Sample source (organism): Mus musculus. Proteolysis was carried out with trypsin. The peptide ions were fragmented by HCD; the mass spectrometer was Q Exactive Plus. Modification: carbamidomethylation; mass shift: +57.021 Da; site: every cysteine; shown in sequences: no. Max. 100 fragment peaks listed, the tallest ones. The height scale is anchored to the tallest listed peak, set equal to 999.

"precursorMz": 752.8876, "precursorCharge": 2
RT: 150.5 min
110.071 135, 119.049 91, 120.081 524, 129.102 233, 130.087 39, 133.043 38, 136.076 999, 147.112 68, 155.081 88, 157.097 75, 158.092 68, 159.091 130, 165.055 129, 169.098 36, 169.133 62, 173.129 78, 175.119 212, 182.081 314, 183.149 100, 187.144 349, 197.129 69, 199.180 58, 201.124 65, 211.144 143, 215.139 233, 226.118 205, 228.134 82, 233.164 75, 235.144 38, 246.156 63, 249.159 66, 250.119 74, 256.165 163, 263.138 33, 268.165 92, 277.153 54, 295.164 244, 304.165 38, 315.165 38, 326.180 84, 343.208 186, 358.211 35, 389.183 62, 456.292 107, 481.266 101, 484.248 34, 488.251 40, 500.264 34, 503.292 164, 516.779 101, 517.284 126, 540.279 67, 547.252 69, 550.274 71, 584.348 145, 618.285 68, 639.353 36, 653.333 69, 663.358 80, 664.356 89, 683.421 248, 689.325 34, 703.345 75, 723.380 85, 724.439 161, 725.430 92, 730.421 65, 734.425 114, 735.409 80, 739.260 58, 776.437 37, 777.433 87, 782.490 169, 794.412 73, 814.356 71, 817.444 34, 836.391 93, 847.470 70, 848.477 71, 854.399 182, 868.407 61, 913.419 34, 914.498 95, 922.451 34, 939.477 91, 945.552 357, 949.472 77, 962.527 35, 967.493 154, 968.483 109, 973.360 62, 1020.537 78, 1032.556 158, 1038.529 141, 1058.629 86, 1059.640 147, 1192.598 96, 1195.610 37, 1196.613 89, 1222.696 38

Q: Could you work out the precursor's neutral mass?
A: In daltons, 1503.761, from (m/z − 1.00728) × 2.

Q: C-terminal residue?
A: Tyrosine (Y)

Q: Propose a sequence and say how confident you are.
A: VGVFSYGSGLAATLY, high

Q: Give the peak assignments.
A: [(136.08, "immonium Y"), (120.08, "immonium F"), (182.08, "y1"), (295.16, "y2"), (129.10, "a2"), (854.40, "b9"), (256.17, "b3"), (967.49, "b10"), (1038.53, "b11"), (1192.60, "b13-H2O"), (836.39, "b9-H2O"), (949.47, "b10-H2O"), (157.10, "b2"), (653.33, "b6"), (277.15, "y2-H2O"), (315.17, "internal GSGL"), (304.17, "internal GVF")]

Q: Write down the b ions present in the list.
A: b2, b3, b6, b9, b10 and b11.